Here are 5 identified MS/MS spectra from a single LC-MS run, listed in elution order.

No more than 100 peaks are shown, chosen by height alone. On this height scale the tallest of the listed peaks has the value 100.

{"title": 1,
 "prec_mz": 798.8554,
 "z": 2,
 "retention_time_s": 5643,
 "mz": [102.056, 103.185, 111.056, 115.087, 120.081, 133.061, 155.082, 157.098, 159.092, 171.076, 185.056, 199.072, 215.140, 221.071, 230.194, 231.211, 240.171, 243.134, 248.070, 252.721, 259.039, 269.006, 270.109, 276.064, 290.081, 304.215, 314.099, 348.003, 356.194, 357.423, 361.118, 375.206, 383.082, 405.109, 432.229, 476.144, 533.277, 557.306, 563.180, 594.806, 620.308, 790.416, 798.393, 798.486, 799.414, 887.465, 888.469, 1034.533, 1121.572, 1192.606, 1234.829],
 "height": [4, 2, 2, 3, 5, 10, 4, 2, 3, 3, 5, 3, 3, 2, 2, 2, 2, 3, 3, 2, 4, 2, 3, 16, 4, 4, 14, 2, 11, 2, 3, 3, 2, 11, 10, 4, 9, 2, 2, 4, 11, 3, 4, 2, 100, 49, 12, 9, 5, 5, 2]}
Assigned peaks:
mz,ion
375.206,y3 +PMK
432.229,y4 +G
533.277,y5 +T
620.308,y6 +S
790.416,y8 +GI
887.465,y9 +P
1034.533,y10 +F
1121.572,y11 +S
1192.606,y12 +A
276.064,b2 +DC[+57.0215]
405.109,b3 +E
476.144,b4 +A
563.180,b5 +S
248.070,a2
155.082,internal PG
290.081,internal C[+57.0215]E
361.118,internal C[+57.0215]EA
102.056,immonium E
120.081,immonium F
888.469,y9 isotope
Putative IDs:
1. DC[+57.0215]EASFPGISTGPMK (prob. 0.99)

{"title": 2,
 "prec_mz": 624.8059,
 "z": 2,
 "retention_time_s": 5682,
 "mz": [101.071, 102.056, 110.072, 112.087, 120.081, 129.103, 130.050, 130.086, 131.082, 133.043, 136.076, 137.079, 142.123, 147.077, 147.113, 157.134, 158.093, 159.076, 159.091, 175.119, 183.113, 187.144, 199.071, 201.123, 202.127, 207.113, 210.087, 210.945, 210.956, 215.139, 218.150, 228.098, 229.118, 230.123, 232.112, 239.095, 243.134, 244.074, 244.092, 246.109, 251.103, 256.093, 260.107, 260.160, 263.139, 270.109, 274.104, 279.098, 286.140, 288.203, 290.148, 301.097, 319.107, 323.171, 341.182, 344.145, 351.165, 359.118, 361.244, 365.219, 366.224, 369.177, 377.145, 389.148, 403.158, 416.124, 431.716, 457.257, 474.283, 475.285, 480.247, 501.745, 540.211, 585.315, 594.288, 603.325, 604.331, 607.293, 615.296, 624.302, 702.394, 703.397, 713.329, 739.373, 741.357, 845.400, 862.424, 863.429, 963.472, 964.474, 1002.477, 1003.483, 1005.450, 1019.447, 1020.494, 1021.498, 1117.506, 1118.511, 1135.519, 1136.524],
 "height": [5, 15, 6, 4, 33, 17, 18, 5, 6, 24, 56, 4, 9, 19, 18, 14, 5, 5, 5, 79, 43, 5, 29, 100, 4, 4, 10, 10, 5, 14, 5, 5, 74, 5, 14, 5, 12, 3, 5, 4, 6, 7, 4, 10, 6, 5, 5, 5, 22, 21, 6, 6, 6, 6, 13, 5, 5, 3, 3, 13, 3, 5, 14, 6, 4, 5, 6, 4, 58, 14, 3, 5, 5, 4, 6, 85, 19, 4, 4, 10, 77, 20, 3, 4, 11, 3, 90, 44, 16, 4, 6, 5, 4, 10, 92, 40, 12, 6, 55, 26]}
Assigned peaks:
mz,ion
175.119,y1 +R
288.203,y2 +L
474.283,y3 +W
603.325,y4 +E
702.394,y5 +V
862.424,y6 +C[+57.0215]
431.716,y6++
963.472,y7 +T
1020.494,y8 +G
1135.519,y9 +D
229.118,b2 +LD
286.140,b3 +G
158.093,y1-NH3
457.257,y3-NH3
585.315,y4-H2O
845.400,y6-NH3
1002.477,y8-H2O
501.745,y8-H2O++
1117.506,y9-H2O
369.177,b4-H2O
201.123,a2
131.082,internal GT-CO
159.076,internal GT
232.112,internal C[+57.0215]V-CO
256.093,internal DGT-H2O
260.107,internal C[+57.0215]V
274.104,internal DGT
301.097,internal GTC[+57.0215]-H2O
319.107,internal GTC[+57.0215]
389.148,internal C[+57.0215]VE
102.056,immonium E
112.087,immonium R-NH3
133.043,immonium C(cam)
159.091,immonium W
202.127,a2 isotope
230.123,b2 isotope
475.285,y3 isotope
604.331,y4 isotope
703.397,y5 isotope
863.429,y6 isotope
964.474,y7 isotope
1003.483,y8-H2O isotope
1021.498,y8 isotope
1118.511,y9-H2O isotope
1136.524,y9 isotope
Putative IDs:
1. LDGTC[+57.0215]VEWLR (prob. 0.99)

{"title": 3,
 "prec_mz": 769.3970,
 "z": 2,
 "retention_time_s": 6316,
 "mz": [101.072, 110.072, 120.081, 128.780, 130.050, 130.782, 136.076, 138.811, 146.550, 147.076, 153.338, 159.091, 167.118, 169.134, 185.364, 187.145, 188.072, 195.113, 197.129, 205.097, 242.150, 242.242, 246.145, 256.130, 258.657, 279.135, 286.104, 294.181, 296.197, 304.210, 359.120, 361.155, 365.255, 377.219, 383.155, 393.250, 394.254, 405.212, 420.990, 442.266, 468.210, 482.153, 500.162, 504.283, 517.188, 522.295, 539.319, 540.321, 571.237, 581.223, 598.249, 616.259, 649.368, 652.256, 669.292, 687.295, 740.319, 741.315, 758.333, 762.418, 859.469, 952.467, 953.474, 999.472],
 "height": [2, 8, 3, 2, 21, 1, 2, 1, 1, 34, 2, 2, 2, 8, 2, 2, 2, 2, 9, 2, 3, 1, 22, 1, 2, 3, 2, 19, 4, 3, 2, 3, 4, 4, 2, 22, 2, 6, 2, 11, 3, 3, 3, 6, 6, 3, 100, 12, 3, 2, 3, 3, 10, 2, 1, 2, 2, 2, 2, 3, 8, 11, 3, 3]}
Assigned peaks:
mz,ion
147.076,y1 +Q
246.145,y2 +V
442.266,y4 +PV
539.319,y5 +P
517.188,b5
616.259,b6 +V
687.295,b7 +A
758.333,b8 +A
999.472,b10 +LQ
130.050,y1-NH3
522.295,y5-NH3
500.162,b5-NH3
598.249,b6-H2O
740.319,b8-H2O
167.118,internal PP-CO
169.134,internal PV-CO
195.113,internal PP
197.129,internal PV
242.150,internal LQ
294.181,internal PPV
296.197,internal PVV
359.120,internal DNE
393.250,internal PPVV
101.072,immonium Q
394.254,internal PPVV isotope
540.321,y5 isotope
Putative IDs:
1. GTDNEVAALQPPVVQ (prob. 0.99)

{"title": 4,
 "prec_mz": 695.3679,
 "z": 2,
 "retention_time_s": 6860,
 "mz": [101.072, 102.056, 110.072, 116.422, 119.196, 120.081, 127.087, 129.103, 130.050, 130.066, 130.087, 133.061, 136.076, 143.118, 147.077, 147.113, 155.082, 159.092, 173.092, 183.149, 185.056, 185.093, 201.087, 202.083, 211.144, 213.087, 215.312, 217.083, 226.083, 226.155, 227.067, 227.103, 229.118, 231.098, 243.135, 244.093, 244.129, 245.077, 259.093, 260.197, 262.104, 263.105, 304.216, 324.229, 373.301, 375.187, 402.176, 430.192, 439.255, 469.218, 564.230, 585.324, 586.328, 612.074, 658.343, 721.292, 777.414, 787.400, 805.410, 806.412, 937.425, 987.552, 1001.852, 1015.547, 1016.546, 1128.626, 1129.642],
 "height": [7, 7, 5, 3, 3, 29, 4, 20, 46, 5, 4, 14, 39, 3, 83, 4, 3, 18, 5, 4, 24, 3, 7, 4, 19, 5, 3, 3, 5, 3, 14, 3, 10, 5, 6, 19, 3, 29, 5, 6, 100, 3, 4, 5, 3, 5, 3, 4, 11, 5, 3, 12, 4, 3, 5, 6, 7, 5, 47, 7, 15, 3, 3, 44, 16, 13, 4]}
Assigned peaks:
mz,ion
147.077,y1 +Q
262.104,y2 +D
375.187,y3 +I
585.324,y5 +PL
658.343,b6
805.410,b7 +F
1015.547,b9 +PL
1128.626,b10 +I
130.050,y1-NH3
244.093,y2-H2O
245.077,y2-NH3
787.400,b7-H2O
777.414,a7
987.552,a9
183.149,internal PL-CO
211.144,internal PL
213.087,internal TE-H2O
229.118,internal ID
231.098,internal TE
259.093,internal EE
324.229,internal PLI
439.255,internal PLID
101.072,immonium Q
102.056,immonium E
120.081,immonium F
263.105,y2 isotope
586.328,y5 isotope
806.412,b7 isotope
1016.546,b9 isotope
Putative IDs:
1. KLGTEEFPLIDQ (prob. 0.85)

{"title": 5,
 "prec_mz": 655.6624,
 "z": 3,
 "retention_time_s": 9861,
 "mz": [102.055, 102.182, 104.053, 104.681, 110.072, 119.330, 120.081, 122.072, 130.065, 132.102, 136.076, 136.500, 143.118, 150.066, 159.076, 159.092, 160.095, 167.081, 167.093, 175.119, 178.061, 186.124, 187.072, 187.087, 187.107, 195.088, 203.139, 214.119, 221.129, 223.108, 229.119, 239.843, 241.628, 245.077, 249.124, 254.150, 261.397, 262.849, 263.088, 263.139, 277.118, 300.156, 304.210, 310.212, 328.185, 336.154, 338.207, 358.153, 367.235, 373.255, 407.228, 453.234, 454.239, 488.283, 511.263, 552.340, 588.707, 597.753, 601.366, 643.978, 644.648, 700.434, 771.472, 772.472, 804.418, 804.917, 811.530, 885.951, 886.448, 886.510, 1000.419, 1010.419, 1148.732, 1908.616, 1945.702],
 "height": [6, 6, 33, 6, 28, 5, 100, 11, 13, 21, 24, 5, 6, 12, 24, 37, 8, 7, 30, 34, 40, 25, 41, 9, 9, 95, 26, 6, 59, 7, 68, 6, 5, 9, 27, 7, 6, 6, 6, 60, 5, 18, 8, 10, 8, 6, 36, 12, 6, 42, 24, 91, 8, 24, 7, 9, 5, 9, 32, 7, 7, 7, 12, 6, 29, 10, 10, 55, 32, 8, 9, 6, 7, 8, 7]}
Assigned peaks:
mz,ion
175.119,y1 +R
373.255,y3 +VV
488.283,y4 +D
601.366,y5 +L
700.434,y6 +V
771.472,y7 +A
886.510,y8 +D
804.418,y15++
885.951,y16++ +Y
195.088,b2 +GH
358.153,b3 +Y
597.753,b11++
167.093,a2
328.185,internal LVD
102.055,immonium E
110.072,immonium H
136.076,immonium Y
772.472,y7 isotope
804.917,y15++ isotope
886.448,y16++ isotope
Putative IDs:
1. GHYTEGAELVDAVLDVVR and a sodium ion in place of a proton (+21.982 Da), position not fixed by the fragments (prob. 0.90)

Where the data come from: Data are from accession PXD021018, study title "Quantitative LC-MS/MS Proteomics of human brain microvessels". In terms of species, the sample is from Homo sapiens. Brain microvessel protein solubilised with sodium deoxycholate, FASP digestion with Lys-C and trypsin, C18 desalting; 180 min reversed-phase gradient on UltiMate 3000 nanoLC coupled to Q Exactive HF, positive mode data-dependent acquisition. Recorded for this sample: material: brain microvessels; extract: tryptic peptides (FASP). Enzymatic digestion was performed using trypsin. Mass spectrometer: Q Exactive HF. Fragmentation method: HCD.